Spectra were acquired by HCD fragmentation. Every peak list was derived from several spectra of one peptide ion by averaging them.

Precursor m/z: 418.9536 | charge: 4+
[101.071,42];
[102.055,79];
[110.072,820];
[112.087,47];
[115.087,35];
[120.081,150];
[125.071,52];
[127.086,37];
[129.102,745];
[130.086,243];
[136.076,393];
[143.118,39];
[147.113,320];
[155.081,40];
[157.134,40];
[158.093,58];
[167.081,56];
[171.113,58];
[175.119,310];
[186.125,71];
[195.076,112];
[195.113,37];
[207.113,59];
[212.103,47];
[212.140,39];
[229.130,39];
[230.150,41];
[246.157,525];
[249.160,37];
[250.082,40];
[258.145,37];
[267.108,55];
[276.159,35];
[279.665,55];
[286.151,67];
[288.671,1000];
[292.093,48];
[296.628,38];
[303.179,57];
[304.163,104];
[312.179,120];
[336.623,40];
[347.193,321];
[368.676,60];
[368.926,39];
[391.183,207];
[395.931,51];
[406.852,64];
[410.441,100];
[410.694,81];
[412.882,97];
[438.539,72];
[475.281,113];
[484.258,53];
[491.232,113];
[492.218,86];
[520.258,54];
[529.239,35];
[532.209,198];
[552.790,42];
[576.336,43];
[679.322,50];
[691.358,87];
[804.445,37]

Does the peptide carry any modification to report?
No, nothing to report.

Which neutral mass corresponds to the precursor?
It is 1671.785 Da, since (m/z − 1.00728) × 4 gives that value.

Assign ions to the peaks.
147.113 -> y1; 276.159 -> y2; 347.193 -> y3; 475.281 -> y4; 576.336 -> y5; 288.671 -> y5(2+); 691.358 -> y6; 804.445 -> y7; 484.258 -> y8(2+); 552.790 -> y9(2+); 520.258 -> y13(3+); 212.103 -> b2; 129.102 -> y1-H2O; 130.086 -> y1-NH3; 258.145 -> y2-H2O; 279.665 -> y5-H2O(2+); 195.076 -> b2-NH3; 212.140 -> int(TK-H2O); 230.150 -> int(TK); 267.108 -> int(EH); 529.239 -> int(HYLD); 102.055 -> immonium E; 110.072 -> immonium H; 136.076 -> immonium Y

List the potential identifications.
NPNNEHYLDTKAEK (very strong)

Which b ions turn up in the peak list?
b2.

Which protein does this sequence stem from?
GTP cyclohydrolase-2 (ribA, P0A7I7), residues 176 to 189.

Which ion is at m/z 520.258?
m/z 520.258 is assigned as y13(3+), that is, the last 13 residues (PNNEHYLDTKAEK), charge 3+.